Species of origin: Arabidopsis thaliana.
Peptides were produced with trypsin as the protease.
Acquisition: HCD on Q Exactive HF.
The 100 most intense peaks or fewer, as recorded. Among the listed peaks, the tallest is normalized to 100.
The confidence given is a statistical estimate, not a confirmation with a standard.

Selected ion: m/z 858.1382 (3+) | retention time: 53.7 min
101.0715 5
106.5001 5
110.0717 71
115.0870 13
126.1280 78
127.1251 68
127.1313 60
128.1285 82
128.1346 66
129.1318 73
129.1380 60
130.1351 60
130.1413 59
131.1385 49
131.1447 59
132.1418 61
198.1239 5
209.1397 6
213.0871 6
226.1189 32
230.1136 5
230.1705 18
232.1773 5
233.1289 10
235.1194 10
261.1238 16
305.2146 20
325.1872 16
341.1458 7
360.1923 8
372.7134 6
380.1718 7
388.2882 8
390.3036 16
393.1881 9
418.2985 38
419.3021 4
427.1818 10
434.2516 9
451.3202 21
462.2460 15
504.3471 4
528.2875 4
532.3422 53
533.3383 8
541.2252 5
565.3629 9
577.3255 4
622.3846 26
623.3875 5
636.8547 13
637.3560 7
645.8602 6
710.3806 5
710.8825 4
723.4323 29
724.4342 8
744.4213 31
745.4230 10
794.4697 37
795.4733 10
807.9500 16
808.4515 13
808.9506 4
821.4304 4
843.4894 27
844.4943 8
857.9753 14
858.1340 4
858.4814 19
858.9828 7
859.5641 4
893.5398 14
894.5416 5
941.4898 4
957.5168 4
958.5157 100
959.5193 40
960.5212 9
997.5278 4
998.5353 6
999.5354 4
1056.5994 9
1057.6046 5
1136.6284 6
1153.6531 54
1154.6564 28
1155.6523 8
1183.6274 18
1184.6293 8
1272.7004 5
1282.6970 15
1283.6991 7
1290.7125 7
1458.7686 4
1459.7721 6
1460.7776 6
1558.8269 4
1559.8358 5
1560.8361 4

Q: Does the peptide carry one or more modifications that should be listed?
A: Yes, record a TMTpro tag on the N-terminus and a TMTpro tag on K18.

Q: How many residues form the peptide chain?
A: The peptide has 18 residues.

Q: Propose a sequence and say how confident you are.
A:
  [+304.2071]-INPDVDPQVHPYVATGNK[+304.2071]: 99%

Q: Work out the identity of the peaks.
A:
101.0715,Imm-Q
110.0717,Imm-H
126.1280,reporter ion
127.1251,reporter ion
127.1313,reporter ion
128.1285,reporter ion
128.1346,reporter ion
129.1318,reporter ion
129.1380,reporter ion
130.1351,reporter ion
130.1413,reporter ion
131.1385,reporter ion
131.1447,reporter ion
132.1418,reporter ion
198.1239,int(PQ-CO)
213.0871,int(PD)
226.1189,int(PQ)
230.1136,int(ATG)
233.1289,int(PY-CO)
235.1194,int(HP)
261.1238,int(PY)
305.2146,intact tag
325.1872,int(PQV)
341.1458,int(DPQ)
360.1923,int(PYV)
390.3036,a1+
418.2985,b1+
419.3021,b1+ M+1
427.1818,int(PDVD)
451.3202,y1+
462.2460,int(PQVH)
504.3471,a2+
532.3422,b2+
565.3629,y2+
577.3255,y8++
622.3846,y3+
623.3875,y3+ M+1
636.8547,y9-H2O++
637.3560,y9-H2O++ M+1
645.8602,y9++
710.3806,b10++
710.8825,b10++ M+1
723.4323,y4+
724.4342,y4+ M+1
744.4213,b4+
745.4230,b4+ M+1
794.4697,y5+
795.4733,y5+ M+1
807.9500,y12++
808.4515,y12++ M+1
808.9506,y12++ M+2
843.4894,b5+
844.4943,b5+ M+1
858.1340,p+++
893.5398,y6+
894.5416,y6+ M+1
941.4898,b6-NH3+
958.5157,b6+
959.5193,b6+ M+1
960.5212,b6+ M+2
1056.5994,y7+
1057.6046,y7+ M+1
1136.6284,y8-NH3+
1153.6531,y8+
1154.6564,y8+ M+1
1155.6523,y8+ M+2
1183.6274,b8+
1184.6293,b8+ M+1
1272.7004,y9-H2O+
1282.6970,b9+
1283.6991,b9+ M+1
1290.7125,y9+

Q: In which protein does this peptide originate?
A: Diaminopimelate decarboxylase 1, chloroplastic (LYSA1, Q949X7), residues 214 to 231 (shared; other genes: 4).

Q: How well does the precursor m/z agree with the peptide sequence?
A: Compared with the calculated m/z (858.1387), the error amounts to -0.6 ppm.

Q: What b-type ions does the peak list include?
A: b1, b2, b4, b5, b6, b8, b9 and b10.

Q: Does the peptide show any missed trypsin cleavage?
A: No missed cleavages.